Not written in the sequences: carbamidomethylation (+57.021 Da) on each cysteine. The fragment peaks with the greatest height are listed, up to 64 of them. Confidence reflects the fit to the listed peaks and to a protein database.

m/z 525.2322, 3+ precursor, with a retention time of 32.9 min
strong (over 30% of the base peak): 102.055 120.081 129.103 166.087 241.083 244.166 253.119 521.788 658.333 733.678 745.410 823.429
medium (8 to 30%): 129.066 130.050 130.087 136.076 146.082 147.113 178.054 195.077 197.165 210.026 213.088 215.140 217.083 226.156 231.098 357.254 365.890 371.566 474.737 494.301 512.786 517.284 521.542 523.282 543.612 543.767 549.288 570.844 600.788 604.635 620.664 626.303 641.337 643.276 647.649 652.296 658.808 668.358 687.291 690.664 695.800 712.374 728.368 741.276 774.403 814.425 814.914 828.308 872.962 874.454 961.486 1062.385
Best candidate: EEDNRDSSM(ox)KLSF
Chance of being right: 99%
PTMs: oxidation on M9 | Calculated monoisotopic mass: 1572.6726 Da | Error: +1.4 ppm | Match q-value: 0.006
Fragment matches: 102.06 a(1) | 120.08 imm F | 166.09 y(1) | 231.10 a(2) | 241.08 b(2)-H2O | 253.12 y(2) | 494.30 y(4) | 543.77 y(9)^2 | 600.79 y(10)^2 | 641.34 y(5) | 695.80 b(12)-H2O^2 | 728.37 y(6) | 741.28 b(6)-H2O | 828.31 b(7)-H2O | 1062.39 b(9)-H2O
Likely interfering peptide: KIETRDGKLVSESSDVLPK [z=4] - 147.11 y(1) | 244.17 y(2) | 357.25 y(3) | 745.41 y(7) | 874.45 y(8) | 961.49 y(9)

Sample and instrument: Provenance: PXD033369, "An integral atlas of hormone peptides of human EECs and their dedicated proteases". The sample is from Homo sapiens. The sample: genotype: wild type. The peptides went into the measurement without being digested by a protease. Instrument for these spectra: Orbitrap Exploris 480.